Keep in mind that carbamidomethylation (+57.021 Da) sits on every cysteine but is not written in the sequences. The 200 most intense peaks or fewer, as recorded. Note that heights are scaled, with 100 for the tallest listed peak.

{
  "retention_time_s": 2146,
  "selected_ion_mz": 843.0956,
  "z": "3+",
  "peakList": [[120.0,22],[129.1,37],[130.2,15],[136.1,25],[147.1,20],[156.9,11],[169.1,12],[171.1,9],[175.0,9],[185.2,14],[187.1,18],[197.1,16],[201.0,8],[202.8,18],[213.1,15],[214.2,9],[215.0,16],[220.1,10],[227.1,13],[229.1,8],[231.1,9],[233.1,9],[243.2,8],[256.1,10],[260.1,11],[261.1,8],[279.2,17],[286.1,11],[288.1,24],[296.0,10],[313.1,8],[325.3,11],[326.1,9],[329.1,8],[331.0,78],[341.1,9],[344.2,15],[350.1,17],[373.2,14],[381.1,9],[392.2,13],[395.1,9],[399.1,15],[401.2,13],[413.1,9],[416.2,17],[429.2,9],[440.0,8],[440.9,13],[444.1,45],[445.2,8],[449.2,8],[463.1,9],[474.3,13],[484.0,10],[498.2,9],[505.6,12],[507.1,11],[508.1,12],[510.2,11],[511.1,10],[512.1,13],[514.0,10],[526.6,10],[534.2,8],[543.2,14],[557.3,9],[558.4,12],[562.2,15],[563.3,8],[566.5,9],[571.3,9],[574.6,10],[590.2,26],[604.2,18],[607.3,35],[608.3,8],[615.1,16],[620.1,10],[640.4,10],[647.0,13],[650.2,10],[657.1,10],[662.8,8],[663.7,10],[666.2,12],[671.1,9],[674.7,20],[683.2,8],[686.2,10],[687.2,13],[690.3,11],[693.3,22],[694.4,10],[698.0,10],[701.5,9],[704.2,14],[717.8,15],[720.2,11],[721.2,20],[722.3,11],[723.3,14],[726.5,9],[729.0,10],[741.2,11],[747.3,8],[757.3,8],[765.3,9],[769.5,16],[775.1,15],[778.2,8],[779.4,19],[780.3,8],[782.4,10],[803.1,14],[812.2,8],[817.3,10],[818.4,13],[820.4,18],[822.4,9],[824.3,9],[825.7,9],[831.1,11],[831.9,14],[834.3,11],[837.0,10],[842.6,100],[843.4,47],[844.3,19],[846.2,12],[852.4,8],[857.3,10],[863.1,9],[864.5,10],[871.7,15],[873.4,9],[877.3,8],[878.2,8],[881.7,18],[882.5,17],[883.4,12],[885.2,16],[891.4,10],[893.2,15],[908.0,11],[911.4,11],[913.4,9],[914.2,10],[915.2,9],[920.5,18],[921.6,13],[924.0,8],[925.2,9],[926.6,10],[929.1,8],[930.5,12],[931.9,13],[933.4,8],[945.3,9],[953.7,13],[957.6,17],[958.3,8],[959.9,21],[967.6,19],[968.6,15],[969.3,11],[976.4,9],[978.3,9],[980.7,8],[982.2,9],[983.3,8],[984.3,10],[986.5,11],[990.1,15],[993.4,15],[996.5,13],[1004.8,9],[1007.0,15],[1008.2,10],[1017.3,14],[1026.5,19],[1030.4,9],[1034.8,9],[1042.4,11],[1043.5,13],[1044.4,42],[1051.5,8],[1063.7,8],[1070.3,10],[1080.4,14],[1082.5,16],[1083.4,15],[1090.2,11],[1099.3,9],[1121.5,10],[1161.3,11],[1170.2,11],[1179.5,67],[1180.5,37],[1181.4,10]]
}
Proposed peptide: SDQIVADYIDDLPDFVNPHILK
Estimated probability: 0.99
PTMs: none
Molecular formula: C115H175N27O37
Matched intensity: 17%
Backbone bonds with an ion: 13 of 21
Source protein: DNA repair protein Rev1 (Rev1, Q9W0P2)
Protein positions: 863-884
Species: Drosophila melanogaster
Order not shown by the fragments: S1-Q3, D7-Y8, I9-L12, D14-F15, V16-N17
Peak assignments:
- 147.1: y1 +K
- 260.1: y2 +L
- 373.2: y3 +I
- 510.2: y4 +H
- 607.3: y5 +P
- 820.4: y7 +VN
- 1082.5: y9 +DF
- 1179.5: y10 +P
- 818.4: y14^2
- 957.6: y16^2 +DY
- 331.0: b3 +SDQ
- 444.1: b4 +I
- 543.2: b5 +V
- 175.0: a2
- 120.0: imm(F)
- 136.1: imm(Y)
- 445.2: b4 M+1
- 608.3: y5 M+1
- 1180.5: y10 M+1

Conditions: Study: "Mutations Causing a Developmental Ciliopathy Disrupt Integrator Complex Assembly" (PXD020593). Organisms in this study: Drosophila melanogaster and Homo sapiens. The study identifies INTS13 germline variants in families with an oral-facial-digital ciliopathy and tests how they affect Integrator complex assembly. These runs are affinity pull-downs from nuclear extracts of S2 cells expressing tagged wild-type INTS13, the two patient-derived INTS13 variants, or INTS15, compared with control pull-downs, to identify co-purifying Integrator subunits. Sample conditions: strain: S2. enzyme=trypsin. The peptides were measured on Orbitrap Fusion. The fragment scans are low resolution (about ±0.5 m/z).